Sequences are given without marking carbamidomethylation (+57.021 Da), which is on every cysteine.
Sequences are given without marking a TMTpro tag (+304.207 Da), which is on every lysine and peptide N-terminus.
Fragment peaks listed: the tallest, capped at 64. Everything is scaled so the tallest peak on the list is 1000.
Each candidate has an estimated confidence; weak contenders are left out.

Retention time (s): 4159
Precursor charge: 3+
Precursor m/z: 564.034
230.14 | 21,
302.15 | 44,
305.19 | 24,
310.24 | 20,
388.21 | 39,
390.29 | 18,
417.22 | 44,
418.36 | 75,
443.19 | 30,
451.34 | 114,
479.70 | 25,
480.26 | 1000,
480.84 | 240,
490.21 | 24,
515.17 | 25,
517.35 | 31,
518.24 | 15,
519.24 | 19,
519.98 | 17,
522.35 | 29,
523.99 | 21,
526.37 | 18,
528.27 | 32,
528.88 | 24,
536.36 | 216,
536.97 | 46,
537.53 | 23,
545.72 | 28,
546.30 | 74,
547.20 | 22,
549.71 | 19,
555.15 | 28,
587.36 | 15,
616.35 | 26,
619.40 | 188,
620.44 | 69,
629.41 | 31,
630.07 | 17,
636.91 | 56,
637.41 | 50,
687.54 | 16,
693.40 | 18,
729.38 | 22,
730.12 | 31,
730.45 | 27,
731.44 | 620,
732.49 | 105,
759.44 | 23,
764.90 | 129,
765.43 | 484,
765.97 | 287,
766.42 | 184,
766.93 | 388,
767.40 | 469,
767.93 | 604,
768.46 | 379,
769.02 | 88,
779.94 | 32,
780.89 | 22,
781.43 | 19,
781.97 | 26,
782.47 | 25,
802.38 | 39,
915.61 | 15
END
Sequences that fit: {"IVVDALRPAK": "99%"}
Modifications: only the fixed ones
Chemical formula: C65[13C]14H138N16[15N]4O19
Monoisotopic mass: 1689.0798 Da
Explained intensity: 36%
Backbone bonds with an ion: 9 of 9
Measured neutral mass: 1689.080 Da
Annotation: 418.36 -> b1; 451.34 -> y1; 480.26 -> y6^2+; 517.35 -> b2; 522.35 -> y2; 536.36 -> b7^2+; 616.35 -> b3; 619.40 -> y3; 636.91 -> y9^2+; 731.44 -> b4; 732.49 -> b4 isotope; 802.38 -> b5; 915.61 -> b6

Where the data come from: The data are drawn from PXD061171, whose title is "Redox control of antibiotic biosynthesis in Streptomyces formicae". Sample origin: Streptomyces formicae. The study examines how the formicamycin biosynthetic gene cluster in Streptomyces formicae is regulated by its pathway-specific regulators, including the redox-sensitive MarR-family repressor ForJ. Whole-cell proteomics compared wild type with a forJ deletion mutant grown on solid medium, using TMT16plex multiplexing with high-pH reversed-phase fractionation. The proteins were cleaved with trypsin. Which instrument and fragmentation? Orbitrap Eclipse and CID. Fragments were measured at unit resolution, so match them within 0.5 m/z.